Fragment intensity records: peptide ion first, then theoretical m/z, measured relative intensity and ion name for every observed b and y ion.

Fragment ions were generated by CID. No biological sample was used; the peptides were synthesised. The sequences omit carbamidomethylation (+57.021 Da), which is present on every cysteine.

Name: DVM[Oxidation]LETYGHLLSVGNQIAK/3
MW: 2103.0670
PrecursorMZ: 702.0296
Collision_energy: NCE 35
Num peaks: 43
215.1026 2 b2
218.1499 1 y2
287.1714 1 y5²⁺
331.2340 2 y3
362.1380 7 b3
365.2163 3 y7²⁺
408.7323 6 y8²⁺
459.2926 2 y4
465.2744 1 y9²⁺
475.2221 3 b4
521.8164 2 y10²⁺
531.7317 5 b9²⁺
573.3355 10 y5
588.2737 18 b10²⁺
590.3458 7 y11²⁺
604.2647 6 b5
618.8566 9 y12²⁺
630.3569 100 y6
644.8157 45 b11²⁺
688.3317 22 b12²⁺
705.3124 1 b6
729.4254 37 y7
737.8660 6 b13²⁺
750.9121 16 y14²⁺
766.3767 12 b14²⁺
815.4334 16 y15²⁺
816.4574 63 y8
868.3757 4 b7
871.9754 26 y16²⁺
887.4274 6 b16²⁺
925.3972 2 b8
929.5414 5 y9
943.9695 11 b17²⁺
945.4931 30 y17²⁺
979.4880 20 b18²⁺
1042.6255 1 y10
1062.4561 5 b9
1175.5402 17 b10
1179.6844 1 y11
1236.7059 1 y12
1288.6241 6 b11
1375.6562 1 b12
1474.7246 4 b13

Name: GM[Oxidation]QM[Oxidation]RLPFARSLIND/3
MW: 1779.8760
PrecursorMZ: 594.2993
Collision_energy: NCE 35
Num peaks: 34
205.0641 1 b2
248.0877 7 y2
318.6332 1 b5²⁺
333.1227 1 b3
359.1981 1 y6²⁺
361.1718 19 y3
375.1753 15 b6²⁺
423.7017 6 b7²⁺
468.2509 1 y8²⁺
474.2558 2 y4
480.1581 1 b4
497.2359 6 b8²⁺
516.7773 5 y9²⁺
532.7545 3 b9²⁺
561.2878 2 y5
573.3193 5 y10²⁺
610.8050 3 b10²⁺
636.2592 1 b5
651.3699 1 y11²⁺
654.3210 2 b11²⁺
710.8630 33 b12²⁺
717.3890 3 y6
724.8876 2 y12²⁺
749.3433 6 b6
767.4051 100 b13²⁺
788.4261 8 y7
788.9169 8 y13²⁺
824.4265 33 b14²⁺
846.3961 1 b7
862.4346 1 y14²⁺
935.4945 2 y8
993.4645 1 b8
1032.5472 9 y9
1064.5016 1 b9

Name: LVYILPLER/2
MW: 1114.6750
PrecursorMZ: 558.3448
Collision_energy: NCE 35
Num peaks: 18
175.1190 1 y1
213.1598 21 b2
304.1616 1 y2
314.1949 1 y5²⁺
376.2231 21 b3
417.2456 1 y3
452.2686 38 y7²⁺
489.3072 32 b4
501.8028 1 y8²⁺
514.2984 78 y4
602.3912 48 b5
627.3824 58 y5
699.4440 1 b6
740.4665 26 y6
812.5280 1 b7
903.5298 100 y7
941.5706 1 b8
1002.5983 1 y8